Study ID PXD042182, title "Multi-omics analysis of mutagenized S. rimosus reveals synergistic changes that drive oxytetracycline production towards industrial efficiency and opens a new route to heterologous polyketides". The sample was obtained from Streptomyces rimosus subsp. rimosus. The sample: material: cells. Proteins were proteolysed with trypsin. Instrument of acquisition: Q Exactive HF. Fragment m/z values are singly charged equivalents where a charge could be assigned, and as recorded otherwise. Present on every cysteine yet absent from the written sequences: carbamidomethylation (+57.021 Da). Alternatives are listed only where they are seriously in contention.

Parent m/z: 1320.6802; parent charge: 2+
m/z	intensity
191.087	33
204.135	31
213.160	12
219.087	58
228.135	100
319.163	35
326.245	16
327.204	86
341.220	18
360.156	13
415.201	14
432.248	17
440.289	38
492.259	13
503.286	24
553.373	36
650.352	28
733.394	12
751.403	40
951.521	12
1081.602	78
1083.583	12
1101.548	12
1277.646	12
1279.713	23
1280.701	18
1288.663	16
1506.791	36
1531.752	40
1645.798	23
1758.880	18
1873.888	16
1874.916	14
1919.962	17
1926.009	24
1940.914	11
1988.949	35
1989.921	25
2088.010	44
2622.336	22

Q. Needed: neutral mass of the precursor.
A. Applying (m/z − 1.00728) × 2 yields 2639.346 Da.

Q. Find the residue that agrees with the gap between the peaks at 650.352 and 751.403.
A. The spacing comes out at 101.051. That corresponds to threonine (T), residue mass 101.048.

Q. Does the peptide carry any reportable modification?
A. No modifications to list.

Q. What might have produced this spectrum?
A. VQVLLVDDLNGGEAHETVTFALDGK
ID confidence: confident
Alternatives: n/a

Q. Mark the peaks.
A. 204.135: y2, 213.160: int(VL), 228.135: b2, 319.163: y3, 326.245: int(VLL), 327.204: b3, 341.220: int(QVL), 432.248: y4, 440.289: b4, 503.286: y5, 553.373: b5, 650.352: y6, 733.394: y7-H2O, 751.403: y7, 951.521: y9, 1288.663: y12, 1531.752: y15, 1645.798: y16, 1758.880: y17, 1873.888: y18, 1988.949: y19, 2088.010: y20

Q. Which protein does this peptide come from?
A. Nucleoid-associated protein Lsr2 (lsr2, A0ABY3Z2Z2), residues 10 to 34.

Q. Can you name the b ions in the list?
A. b2, b3, b4 and b5.

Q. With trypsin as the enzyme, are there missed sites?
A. It has none.